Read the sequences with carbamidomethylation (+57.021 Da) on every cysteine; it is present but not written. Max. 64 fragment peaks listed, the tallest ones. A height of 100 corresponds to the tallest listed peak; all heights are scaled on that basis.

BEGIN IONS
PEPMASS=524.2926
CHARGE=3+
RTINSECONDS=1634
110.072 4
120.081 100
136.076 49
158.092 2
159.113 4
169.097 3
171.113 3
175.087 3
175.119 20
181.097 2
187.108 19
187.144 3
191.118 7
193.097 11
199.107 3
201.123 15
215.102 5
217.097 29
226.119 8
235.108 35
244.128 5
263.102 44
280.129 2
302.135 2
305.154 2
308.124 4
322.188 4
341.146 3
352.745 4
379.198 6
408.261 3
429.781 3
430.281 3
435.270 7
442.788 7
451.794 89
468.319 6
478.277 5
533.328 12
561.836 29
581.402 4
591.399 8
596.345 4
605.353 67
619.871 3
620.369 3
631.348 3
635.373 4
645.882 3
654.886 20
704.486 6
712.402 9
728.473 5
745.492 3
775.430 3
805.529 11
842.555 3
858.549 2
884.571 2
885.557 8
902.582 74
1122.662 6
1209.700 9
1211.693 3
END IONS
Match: FDVSGYPTLK(me2)IFR
Posterior probability: 90%
Calculated monoisotopic mass: 1569.8555 Da; Matched intensity: 85%; Cleavages seen: 12 of 12; Protein match: Protein disulfide-isomerase A4 (Pdia4, P08003); Location: 240-252; Protein's organism: Mus musculus; Residues whose order the peaks leave open: none
Labelled peaks: 175.119 y1, 322.188 y2, 435.270 y3, 591.399 y4, 704.486 y5, 352.745 y5 2+, 805.529 y6, 902.582 y7, 451.794 y7 2+, 533.328 y8 2+, 1122.662 y9, 561.836 y9 2+, 1209.700 y10, 605.353 y10 2+, 654.886 y11 2+, 712.402 y12 2+, 263.102 b2, 158.092 y1-NH3, 884.571 y7-H2O, 885.557 y7-NH3, 442.788 y7-H2O 2+, 596.345 y10-H2O 2+, 645.882 y11-H2O 2+, 235.108 a2, 159.113 internal VS-CO, 169.097 internal VS-H2O, 171.113 internal PT-CO, 181.097 internal PT-H2O, 187.108 internal VS, 199.107 internal PT, 215.102 internal DV, 226.119 internal VSG-H2O, 244.128 internal VSG, 302.135 internal DVS, 308.124 internal SGY, 468.319 internal PTLK(me2), 581.402 internal PTLK(me2)I, 728.473 internal PTLK(me2)IF, 120.081 imm F, 136.076 imm Y

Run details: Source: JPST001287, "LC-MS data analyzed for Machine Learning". The origin of the sample is Mus musculus. Sample details: strain: C57BL/6; material: liver; health: healthy adult male; extract: tryptic and Lys-C peptides; mix: light and heavy dimethyl-labelled liver digest 1:1. Proteolytic enzyme: trypsin. The instrument used was Q Exactive.